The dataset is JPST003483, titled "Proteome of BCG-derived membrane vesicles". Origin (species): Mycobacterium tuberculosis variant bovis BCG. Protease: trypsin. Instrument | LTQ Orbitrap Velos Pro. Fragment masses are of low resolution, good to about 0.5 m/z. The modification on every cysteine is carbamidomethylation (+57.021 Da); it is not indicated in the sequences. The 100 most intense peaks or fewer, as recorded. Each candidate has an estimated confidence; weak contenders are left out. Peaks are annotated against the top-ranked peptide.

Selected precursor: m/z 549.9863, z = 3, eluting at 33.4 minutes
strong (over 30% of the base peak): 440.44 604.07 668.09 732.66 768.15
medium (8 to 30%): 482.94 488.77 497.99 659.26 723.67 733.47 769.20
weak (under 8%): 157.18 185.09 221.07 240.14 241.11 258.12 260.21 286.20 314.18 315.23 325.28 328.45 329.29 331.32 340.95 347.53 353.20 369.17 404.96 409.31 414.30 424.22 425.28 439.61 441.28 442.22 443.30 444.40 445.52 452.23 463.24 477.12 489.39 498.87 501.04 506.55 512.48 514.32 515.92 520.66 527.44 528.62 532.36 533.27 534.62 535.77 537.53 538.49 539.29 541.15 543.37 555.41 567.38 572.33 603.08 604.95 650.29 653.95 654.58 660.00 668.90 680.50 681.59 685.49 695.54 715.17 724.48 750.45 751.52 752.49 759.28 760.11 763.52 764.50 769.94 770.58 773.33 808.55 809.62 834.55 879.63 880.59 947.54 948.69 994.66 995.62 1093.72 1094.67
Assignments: y3 +AIK 331.32 | y4 +L 444.40 | y6 +HV 680.50 | y8 +GA 808.55 | y8^2 404.96 | y9 +A 879.63 | y9^2 440.44 | y10 +D 994.66 | y10^2 497.99 | y12^2 +IV 604.07 | y13^2 +Q 668.09 | y14^2 +E 732.66 | y15^2 +A 768.15 | b2 +LA 185.09 | b4 +EQ 442.22 | b13^2 659.26 | y14-H2O^2 723.67 | y14-H2O^3 or y14-NH3^3 482.94 | y10-H2O^2 or y14^3 488.77 | b4+i 443.30 | y4+i 445.52 | y6+i 681.59 | y8+i 809.62 | y9+i 880.59 | y10+i 995.62
Best candidate: LAEQIVDAGAHVLAIK
Assignment confidence: very strong, 99%
PTMs: none
Elemental formula: C74H126N20O22
Calculated monoisotopic mass: 1646.9356 Da
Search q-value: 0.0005
Precursor neutral mass: 1646.937 Da